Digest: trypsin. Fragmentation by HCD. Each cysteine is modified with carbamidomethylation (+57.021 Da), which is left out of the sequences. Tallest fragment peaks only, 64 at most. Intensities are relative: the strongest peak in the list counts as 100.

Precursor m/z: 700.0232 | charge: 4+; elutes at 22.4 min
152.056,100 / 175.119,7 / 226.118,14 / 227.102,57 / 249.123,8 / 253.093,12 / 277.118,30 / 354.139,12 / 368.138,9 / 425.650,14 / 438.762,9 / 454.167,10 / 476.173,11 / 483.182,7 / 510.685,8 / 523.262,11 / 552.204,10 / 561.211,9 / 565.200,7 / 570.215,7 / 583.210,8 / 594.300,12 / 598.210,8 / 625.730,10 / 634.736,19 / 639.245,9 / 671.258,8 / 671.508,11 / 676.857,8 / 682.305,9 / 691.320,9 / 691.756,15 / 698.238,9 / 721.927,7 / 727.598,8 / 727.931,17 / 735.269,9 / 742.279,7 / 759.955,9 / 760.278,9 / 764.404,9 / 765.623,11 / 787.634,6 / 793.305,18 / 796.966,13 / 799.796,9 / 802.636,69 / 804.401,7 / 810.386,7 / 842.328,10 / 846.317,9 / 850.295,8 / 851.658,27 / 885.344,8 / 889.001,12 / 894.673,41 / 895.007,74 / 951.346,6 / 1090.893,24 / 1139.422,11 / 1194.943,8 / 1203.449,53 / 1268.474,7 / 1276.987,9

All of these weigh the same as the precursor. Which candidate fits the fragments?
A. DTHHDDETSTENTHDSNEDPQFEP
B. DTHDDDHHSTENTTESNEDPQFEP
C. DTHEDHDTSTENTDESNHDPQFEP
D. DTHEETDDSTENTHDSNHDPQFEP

C

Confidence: almost certain
Identified fragments: 226.118 int. PQ; 227.102 y2-H2O; 249.123 int. FE-CO; 253.093 int. DH; 277.118 int. FE; 354.139 b3; 368.138 b6++; 425.650 b7++; 454.167 int. SNHD; 476.173 b8++; 483.182 b4; 510.685 b9-H2O++; 561.211 b10-H2O++; 570.215 b10++; 598.210 b5; 625.730 b11-H2O++; 634.736 b11++; 691.756 b12++; 727.598 b19+++; 727.931 b19+++ iso1; 735.269 b6; 742.279 b13++; 759.955 b20+++; 799.796 b14++; 802.636 b21+++; 850.295 b7; 851.658 b22+++; 894.673 b23+++; 895.007 b23+++ iso1; 951.346 b8; 1090.893 b19++; 1139.422 b10; 1194.943 b21-NH3++; 1203.449 b21++; 1268.474 b11; 1276.987 b22++